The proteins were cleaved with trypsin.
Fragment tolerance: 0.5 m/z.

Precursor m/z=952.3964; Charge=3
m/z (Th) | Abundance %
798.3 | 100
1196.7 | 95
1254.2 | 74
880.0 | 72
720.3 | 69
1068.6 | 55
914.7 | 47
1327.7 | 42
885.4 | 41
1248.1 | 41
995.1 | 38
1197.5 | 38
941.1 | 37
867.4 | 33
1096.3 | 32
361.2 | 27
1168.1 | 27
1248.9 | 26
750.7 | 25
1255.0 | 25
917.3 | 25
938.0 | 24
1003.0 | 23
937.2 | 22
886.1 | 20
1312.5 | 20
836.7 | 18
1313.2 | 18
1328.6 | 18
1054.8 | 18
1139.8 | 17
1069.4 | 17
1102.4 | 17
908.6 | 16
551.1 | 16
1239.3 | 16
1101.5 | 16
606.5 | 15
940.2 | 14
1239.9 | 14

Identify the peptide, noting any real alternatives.
NSFDGGSWMDEERDQPHFPFDEGR
Confidence in the match: near certain, 99%

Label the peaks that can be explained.
- y3, 361.2
- y6, 720.3
- y7, 867.4
- y9, 1101.5
- y12 2+, 750.7
- y14 2+, 880.0
- y15 2+, 937.2
- y16 2+, 1003.0
- y17 2+, 1096.3
- y18 2+, 1139.8
- y19 2+, 1168.1
- y20 2+, 1196.7
- y20 3+, 798.3
- y21 2+, 1254.2
- y21 3+, 836.7
- y22 2+, 1327.7
- y22 3+, 885.4
- y23 3+, 914.7
- b17 2+, 995.1
- b18 2+, 1068.6
- b21 2+, 1248.1
- b22 2+, 1312.5
- b16-H2O 2+, 917.3
- b21-H2O 2+, 1239.3

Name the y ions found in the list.
y3, y6, y7, y9, y12, y14, y15, y16, y17, y18, y19, y20, y21, y22 and y23.

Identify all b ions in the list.
b17, b18, b21 and b22.

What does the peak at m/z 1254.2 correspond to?
At m/z 1254.2: y21 2+, corresponding to the last 21 residues (DGGSWMDEERDQPHFPFDEGR), charge 2+.

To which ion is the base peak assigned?
m/z 798.3 = y20 3+; the last 20 residues (GGSWMDEERDQPHFPFDEGR), charge 3+.